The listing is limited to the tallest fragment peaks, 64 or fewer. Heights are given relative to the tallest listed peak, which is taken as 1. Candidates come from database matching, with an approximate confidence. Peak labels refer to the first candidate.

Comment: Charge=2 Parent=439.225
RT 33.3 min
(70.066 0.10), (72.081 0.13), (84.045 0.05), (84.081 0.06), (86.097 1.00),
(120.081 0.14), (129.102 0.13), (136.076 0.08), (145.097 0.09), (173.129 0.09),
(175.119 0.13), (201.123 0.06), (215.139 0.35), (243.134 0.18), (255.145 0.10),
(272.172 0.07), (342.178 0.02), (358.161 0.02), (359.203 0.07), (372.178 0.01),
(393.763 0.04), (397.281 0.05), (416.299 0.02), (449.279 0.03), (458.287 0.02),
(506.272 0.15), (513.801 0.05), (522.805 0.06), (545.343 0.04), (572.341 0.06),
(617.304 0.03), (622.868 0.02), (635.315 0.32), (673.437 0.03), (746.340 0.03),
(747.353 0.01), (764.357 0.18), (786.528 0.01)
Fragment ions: y(1) +R at 175.119, y(2) +P at 272.172, y(3) +S at 359.203, y(4) +F at 506.272, y(5) +E at 635.315, y(6) +E at 764.357, b(2) +IE at 243.134, b(3) +E at 372.178, y(2)-17 at 255.145, y(3)-17 at 342.178, y(5)-18 at 617.304, y(6)-18 at 746.340, a(2) at 215.139, imm P at 70.066, imm E-18 at 84.045, imm L/I at 86.097, imm F at 120.081
Leading candidate: IEEFSPR
Conf.: 98%
Modified residues: none | Monoisotopic mass: 876.4341 Da | Intensity explained: 73% | Observed mass: 876.435 Da

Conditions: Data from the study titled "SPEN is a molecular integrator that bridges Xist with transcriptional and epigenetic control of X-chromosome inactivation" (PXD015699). Material from Mus musculus was analysed. Experimental condition: material: nuclear extract; extract: GFP-trap immunoprecipitate. The enzyme used for digestion was trypsin. Instrument = Q Exactive HF-X; fragmentation = HCD.